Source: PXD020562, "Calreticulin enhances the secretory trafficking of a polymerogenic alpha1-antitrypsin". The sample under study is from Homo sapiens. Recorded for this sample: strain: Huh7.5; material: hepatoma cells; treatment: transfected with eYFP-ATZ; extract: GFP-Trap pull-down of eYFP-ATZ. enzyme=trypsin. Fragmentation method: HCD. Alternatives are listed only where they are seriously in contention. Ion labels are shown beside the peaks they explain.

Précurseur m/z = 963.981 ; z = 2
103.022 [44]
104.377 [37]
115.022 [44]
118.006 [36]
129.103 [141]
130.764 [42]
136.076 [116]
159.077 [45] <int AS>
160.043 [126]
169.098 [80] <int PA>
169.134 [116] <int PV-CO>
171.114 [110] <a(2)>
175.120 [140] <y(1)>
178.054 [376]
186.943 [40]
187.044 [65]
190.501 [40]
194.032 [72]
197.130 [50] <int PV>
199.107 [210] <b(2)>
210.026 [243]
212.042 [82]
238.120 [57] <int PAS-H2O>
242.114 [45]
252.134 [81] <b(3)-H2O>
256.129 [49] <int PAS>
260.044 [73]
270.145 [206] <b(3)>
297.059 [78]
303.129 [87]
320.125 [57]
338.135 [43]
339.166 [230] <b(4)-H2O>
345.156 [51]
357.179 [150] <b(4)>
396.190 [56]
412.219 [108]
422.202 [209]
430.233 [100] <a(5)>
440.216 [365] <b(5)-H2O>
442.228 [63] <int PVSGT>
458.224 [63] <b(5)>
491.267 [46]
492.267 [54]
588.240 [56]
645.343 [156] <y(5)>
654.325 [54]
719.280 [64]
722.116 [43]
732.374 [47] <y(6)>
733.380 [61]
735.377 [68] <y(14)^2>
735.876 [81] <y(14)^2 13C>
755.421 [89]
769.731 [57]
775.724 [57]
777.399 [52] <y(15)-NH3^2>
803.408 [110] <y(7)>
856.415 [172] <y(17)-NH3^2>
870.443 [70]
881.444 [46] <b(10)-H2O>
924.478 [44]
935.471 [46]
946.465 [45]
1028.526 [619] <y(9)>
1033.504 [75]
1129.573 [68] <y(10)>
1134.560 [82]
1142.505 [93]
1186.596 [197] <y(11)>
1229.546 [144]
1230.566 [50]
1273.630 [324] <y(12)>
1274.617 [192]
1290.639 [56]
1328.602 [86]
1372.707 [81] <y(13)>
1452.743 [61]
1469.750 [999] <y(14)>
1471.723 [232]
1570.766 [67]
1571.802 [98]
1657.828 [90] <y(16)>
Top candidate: TPASTPVSGTPQASPMIER
Confidence in the match: 0.99
Alternative assignments: none close
Chemical formula: C81H135N23O29S; Theoretical neutral mass: 1925.9517 Da; Explained intensity: 55%; Cleavages seen: 13 of 18; Source protein: BAR/IMD domain-containing adapter protein 2-like 1 (BAIAP2L1, Q9UHR4); Location: 248-266; Order taken from the database: T1-P2, P11-Q12, P15-E18